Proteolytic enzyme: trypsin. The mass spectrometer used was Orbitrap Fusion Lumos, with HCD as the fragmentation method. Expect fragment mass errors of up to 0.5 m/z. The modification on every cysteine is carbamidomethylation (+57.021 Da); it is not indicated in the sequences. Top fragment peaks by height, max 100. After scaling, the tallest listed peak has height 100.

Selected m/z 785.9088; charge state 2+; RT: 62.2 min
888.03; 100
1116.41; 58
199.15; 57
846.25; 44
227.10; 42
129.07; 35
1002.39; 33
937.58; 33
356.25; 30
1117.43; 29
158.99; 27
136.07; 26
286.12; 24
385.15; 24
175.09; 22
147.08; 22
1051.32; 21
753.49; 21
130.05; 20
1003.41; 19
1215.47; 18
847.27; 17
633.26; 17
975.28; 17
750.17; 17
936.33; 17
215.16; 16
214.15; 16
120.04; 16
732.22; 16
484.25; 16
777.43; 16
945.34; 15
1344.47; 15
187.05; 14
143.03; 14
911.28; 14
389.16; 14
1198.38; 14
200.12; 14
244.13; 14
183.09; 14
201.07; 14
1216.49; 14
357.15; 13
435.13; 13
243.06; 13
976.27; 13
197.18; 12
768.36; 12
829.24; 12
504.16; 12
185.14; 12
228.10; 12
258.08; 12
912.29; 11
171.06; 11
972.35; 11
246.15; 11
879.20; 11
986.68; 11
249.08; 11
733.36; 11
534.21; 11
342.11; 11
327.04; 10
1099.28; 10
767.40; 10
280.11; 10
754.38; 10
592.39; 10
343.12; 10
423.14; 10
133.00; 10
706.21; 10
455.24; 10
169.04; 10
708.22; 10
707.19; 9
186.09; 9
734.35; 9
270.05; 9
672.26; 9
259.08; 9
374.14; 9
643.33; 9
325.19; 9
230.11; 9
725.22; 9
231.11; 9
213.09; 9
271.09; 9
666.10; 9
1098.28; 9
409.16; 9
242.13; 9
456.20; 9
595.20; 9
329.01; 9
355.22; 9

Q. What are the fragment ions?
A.
y1: 175.09
a2: 199.15
b2: 227.10
b3: 356.25
y3: 389.16
b4: 455.24
y4: 504.16
y5: 633.26
y6: 732.22
y7: 846.25
y7 isotope: 847.27
y8: 945.34
y9: 1002.39
y9 isotope: 1003.41
y10: 1116.41
y10 isotope: 1117.43
y11: 1215.47
y11 isotope: 1216.49
y12: 1344.47

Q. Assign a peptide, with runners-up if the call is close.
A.
1. LIEVNGVNVEDVDR [99%]

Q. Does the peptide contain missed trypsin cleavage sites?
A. No.

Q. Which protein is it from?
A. Unconventional myosin-XVIIIa-like (A0A913Y5Z6), residues 385 to 398; number of other genes with the same peptide: 3.